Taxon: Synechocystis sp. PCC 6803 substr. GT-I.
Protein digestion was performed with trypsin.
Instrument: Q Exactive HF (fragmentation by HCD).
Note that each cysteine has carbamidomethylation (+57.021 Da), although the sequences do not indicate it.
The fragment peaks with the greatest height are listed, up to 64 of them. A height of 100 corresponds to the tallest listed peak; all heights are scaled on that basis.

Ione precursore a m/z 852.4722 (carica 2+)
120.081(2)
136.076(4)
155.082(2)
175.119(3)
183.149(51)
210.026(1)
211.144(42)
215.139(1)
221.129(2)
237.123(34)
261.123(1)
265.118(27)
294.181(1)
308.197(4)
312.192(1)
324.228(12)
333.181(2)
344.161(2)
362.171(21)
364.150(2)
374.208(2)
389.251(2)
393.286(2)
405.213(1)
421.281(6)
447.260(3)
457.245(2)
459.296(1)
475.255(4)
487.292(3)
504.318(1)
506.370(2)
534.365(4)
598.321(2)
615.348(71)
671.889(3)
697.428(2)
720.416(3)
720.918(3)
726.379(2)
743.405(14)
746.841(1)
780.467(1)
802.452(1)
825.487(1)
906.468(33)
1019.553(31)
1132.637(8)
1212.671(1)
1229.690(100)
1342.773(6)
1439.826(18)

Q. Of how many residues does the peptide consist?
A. Residue count: 14.

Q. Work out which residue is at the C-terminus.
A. Arginine, R.

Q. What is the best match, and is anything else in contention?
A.
  TYPLPILYQPETLR (0.99)

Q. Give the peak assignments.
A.
175.119	y1
389.251	y3
615.348	y5
743.405	y6
906.468	y7
1019.553	y8
1132.637	y9
1229.690	y10
1342.773	y11
671.889	y11²⁺
1439.826	y12
720.416	y12²⁺
265.118	b2
362.171	b3
475.255	b4
598.321	y5-NH3
726.379	y6-NH3
1212.671	y10-NH3
344.161	b3-H2O
457.245	b4-H2O
780.467	b7-H2O
237.123	a2
447.260	a4
183.149	int(PL-CO)
211.144	int(PL)
215.139	int(TL)
261.123	int(YP)
308.197	int(PLP)
324.228	int(LPI)
374.208	int(YPL)
405.213	int(LYQ)
421.281	int(PLPI)
487.292	int(PILY)
534.365	int(PLPIL)
697.428	int(PLPILY)
136.076	imm. Y
720.918	y12²⁺+i

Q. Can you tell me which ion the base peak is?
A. At m/z 1229.690 the ion is y10, which denotes the last 10 residues (PILYQPETLR), charge 1+.

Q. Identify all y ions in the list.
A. y1, y3, y5, y6, y7, y8, y9, y10, y11 and y12.

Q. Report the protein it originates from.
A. Slr1076 protein (slr1076, P72911), residues 342 to 355.